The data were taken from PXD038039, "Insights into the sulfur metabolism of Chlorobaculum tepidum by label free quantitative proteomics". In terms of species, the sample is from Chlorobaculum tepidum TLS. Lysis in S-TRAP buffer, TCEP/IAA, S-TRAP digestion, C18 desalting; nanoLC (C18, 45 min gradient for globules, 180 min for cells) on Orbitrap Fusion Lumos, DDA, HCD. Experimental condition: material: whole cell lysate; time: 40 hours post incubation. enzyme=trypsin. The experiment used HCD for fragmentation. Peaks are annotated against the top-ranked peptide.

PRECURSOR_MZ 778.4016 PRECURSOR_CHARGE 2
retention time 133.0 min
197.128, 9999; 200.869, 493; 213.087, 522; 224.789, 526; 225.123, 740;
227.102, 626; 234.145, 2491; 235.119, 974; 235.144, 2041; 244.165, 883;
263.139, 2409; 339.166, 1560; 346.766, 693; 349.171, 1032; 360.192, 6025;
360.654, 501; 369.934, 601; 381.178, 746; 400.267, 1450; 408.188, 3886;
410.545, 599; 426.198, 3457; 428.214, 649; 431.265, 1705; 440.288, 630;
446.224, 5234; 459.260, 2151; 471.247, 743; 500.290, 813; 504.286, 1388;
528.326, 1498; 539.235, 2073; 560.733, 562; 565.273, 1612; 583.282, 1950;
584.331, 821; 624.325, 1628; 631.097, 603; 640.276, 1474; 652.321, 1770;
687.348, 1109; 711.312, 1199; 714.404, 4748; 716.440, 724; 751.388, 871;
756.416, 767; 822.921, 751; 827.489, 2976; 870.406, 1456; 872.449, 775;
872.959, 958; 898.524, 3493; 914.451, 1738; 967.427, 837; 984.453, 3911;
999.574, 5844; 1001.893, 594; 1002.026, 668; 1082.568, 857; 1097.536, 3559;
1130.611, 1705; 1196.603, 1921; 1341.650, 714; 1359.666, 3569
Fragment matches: 197.13 -> a2, 225.12 -> b2, 244.17 -> y2, 339.17 -> b3, 400.27 -> y3, 408.19 -> b4-18, 426.20 -> b4, 471.25 -> int(WQR), 500.29 -> y8^2+, 528.33 -> y4, 584.33 -> int(LWQR), 640.28 -> b6-18, 711.31 -> b7-18, 714.40 -> y5, 827.49 -> y6, 898.52 -> y7, 999.57 -> y8, 1130.61 -> y9
Interpretation: (pyro)-QINSMTALWQRPK
Confidence: 90%
Calculated monoisotopic mass: 1554.7977 Da
Matched intensity: 41%
Backbone bonds with an ion: 10 of 12
Protein: Chaperone protein HtpG (htpG, Q8KE61)
Protein positions: 222-234
Protein's organism: Chlorobaculum tepidum
Observed mass: 1554.789 Da
Stretches of unproven order: Q1-I2, P12-K13